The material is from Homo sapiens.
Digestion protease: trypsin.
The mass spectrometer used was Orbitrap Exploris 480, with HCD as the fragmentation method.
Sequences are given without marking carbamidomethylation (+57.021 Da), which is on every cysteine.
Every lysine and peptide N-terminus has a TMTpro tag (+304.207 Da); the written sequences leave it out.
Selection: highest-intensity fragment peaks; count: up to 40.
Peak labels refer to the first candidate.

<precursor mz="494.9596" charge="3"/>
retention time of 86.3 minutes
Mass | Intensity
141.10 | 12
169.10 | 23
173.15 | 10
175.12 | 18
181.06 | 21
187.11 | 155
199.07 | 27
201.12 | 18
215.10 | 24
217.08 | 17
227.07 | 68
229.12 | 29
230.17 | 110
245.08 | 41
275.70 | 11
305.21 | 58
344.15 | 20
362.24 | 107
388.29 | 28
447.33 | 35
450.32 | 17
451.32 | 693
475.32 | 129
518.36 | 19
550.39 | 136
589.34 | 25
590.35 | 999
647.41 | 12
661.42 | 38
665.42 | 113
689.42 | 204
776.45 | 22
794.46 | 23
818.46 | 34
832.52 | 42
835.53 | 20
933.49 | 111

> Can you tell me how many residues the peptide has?
Its length is 8 residues.

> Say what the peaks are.
451.32 [y1]; 550.39 [y2]; 275.70 [y2(2+)]; 665.42 [y3]; 794.46 [y4]; 362.24 [b1]; 475.32 [b2]; 590.35 [b3]; 689.42 [b4]; 818.46 [b5]; 933.49 [b6]; 647.41 [y3-H2O]; 776.45 [y4-H2O]; 447.33 [a2]; 661.42 [a4]; 187.11 [int(DV-CO)]; 201.12 [int(LD-CO)]; 215.10 [int(DV)]; 217.08 [int(ED-CO)]; 227.07 [int(ED-H2O)]; 229.12 [int(LD)]; 245.08 [int(ED)]; 344.15 [int(DVE)]; 305.21 [tag ion]

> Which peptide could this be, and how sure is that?
GLDVEDVK
Reliability: 99%

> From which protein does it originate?
Probable ATP-dependent RNA helicase DDX5 (DDX5, P17844), residues 404 to 411 (not unique: other genes encoding it, 1).

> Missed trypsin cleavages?
No missed cleavages.

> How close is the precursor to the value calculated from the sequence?
Since the calculated m/z is 494.9602, the error works out to -1.1 ppm.

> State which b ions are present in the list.
b1, b2, b3, b4, b5 and b6.